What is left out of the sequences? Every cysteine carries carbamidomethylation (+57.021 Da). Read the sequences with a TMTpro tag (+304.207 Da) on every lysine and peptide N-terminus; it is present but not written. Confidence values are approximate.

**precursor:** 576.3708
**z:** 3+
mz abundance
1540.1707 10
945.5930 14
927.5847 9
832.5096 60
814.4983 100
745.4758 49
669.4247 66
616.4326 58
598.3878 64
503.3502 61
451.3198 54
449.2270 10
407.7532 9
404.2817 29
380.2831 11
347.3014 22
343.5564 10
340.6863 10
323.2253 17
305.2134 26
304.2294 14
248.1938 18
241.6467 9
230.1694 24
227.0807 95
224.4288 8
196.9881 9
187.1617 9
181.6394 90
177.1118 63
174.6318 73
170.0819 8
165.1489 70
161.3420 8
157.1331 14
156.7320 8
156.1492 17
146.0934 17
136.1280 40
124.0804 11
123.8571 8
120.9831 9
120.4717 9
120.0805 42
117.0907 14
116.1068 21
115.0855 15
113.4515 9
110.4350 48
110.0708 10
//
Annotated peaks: 120.0805: imm. F | 305.2134: tag ion | 404.2817: b1 | 451.3198: y1 | 503.3502: b2 | 598.3878: y2 | 616.4326: b3 | 669.4247: y3 | 745.4758: b4 | 814.4983: b5-H2O | 832.5096: b5 | 927.5847: b6-H2O | 945.5930: b6
Candidate sequences:
* VVLESLLAFK, probability 0.99
PTMs: only the fixed ones
Chemical formula: C70[13C]14H141N13[15N]4O20
Error: +0.9 ppm
Explained intensity: 43%

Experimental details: Digest: trypsin. Acquisition was done on Orbitrap Exploris 480. These are deconvoluted peaks, so an ion of higher charge, the precursor included, can appear at its 1+ m/z.